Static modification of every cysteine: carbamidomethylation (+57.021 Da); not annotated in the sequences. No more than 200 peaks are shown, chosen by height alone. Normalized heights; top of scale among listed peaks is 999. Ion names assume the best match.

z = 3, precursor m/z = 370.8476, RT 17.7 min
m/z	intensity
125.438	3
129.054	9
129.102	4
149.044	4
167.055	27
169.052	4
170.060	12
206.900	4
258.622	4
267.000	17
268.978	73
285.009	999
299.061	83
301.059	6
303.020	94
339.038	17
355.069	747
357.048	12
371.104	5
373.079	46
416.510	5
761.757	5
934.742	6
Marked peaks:
ion	m/z
b2++	129.102
Putative peptide: KKGDDCLM[+15.9949]K, about even

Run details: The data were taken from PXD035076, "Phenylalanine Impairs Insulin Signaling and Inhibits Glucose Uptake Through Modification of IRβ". The sample comes from Homo sapiens. The study asks whether phenylalanine impairs insulin signalling by modifying the insulin receptor. FLAG-tagged insulin receptor was expressed in HepG2 cells grown without or with methyl-phenylalanine, immunoprecipitated and analysed by LC-MS/MS to detect phenylalanylation of lysine 1057/1079 of the receptor beta chain. FLAG-tagged insulin receptor expressed in HepG2 cells, anti-FLAG magnetic bead pulldown, on-bead trypsin digestion; data-dependent LC-MS/MS on Orbitrap Fusion Lumos with HCD, compared against synthetic standard peptides. Conditions of this sample: strain: HepG2; material: cells; genotype: ectopic expression of FLAG-tagged insulin receptor; extract: anti-FLAG immunoprecipitate of insulin receptor, on-bead trypsin digest. Digestion enzyme: trypsin. Mass spectrometer: Orbitrap Fusion Lumos. Fragmentation method: HCD.